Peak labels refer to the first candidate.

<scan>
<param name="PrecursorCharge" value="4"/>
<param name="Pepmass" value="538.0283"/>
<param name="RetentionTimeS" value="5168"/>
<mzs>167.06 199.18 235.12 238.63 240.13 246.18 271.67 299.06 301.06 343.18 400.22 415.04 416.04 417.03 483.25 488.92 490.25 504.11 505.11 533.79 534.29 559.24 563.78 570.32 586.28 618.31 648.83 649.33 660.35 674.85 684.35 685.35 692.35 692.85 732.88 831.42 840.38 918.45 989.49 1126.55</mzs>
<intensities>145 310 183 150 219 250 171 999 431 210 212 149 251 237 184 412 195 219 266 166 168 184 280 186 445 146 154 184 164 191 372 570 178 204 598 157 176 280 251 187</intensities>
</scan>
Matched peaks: 246.18: y2, 490.25: y4, 660.35: y6, 831.42: y8, 918.45: y9, 989.49: y10, 1126.55: y11, 563.78: y11 2+, 648.83: y13 2+, 684.35: y14 2+, 732.88: y15 2+, 488.92: y15 3+, 400.22: b4, 570.32: b6, 685.35: b7, 343.18: b7 2+, 240.13: internal PAA, 649.33: y13 2+ 13C
Match: VGKDVADPAAVHASGNGLDEVK (0.99)
Formula: C91H149N27O33 | Mass error: +1.4 ppm | Matched intensity: 47% | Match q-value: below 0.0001 | Measured neutral mass: 2148.084 Da | Stretches of unproven order: V1-D4, V5-A6, A10-V11, G15-N16, G17-L18, D19-E20, V21-K22

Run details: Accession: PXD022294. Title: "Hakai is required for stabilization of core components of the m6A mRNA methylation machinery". Sampled organism(s): Drosophila melanogaster. Experimental condition: strain: S2R+; material: cells; genotype: control knockdown (lacZ dsRNA). enzyme=trypsin. Spectra were acquired by HCD fragmentation; the instrument was Q Exactive Plus.